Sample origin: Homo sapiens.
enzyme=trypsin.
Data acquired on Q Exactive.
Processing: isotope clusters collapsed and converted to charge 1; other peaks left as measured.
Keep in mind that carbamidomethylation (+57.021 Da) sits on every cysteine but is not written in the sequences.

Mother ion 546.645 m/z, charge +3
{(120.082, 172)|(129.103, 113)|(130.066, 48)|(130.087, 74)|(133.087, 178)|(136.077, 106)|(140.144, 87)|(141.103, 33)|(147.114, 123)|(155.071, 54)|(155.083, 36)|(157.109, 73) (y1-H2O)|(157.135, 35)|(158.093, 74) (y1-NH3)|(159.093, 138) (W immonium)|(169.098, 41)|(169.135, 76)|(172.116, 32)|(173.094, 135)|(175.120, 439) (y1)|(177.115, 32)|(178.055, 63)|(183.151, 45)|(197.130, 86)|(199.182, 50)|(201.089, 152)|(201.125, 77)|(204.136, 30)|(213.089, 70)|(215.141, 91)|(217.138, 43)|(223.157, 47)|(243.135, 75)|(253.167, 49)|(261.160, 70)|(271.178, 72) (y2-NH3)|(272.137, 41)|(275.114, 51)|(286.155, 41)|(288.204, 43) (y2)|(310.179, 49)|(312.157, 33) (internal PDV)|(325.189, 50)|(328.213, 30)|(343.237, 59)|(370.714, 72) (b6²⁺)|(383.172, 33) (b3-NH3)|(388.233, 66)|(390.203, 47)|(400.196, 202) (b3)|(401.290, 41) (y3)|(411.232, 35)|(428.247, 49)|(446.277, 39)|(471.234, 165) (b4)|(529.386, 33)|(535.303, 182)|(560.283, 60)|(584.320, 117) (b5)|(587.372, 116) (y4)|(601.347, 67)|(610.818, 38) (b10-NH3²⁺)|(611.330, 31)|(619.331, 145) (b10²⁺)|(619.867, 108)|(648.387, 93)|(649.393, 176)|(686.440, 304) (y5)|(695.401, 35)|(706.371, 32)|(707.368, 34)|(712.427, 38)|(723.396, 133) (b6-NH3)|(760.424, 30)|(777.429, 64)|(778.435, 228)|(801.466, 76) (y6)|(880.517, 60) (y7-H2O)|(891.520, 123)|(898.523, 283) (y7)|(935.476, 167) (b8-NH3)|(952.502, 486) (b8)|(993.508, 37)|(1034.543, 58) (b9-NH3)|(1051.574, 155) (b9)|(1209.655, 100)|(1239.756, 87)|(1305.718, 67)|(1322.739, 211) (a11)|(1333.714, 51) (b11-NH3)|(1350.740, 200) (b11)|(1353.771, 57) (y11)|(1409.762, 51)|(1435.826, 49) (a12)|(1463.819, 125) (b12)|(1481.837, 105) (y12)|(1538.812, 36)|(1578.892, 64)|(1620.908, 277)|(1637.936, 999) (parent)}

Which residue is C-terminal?
It is arginine (R).

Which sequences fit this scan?
RQDALRPDVWLLR
Estimated confidence: 99%

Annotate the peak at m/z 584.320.
You are looking at b5 at m/z 584.320, which corresponds to the first 5 residues (RQDAL), charge 1+.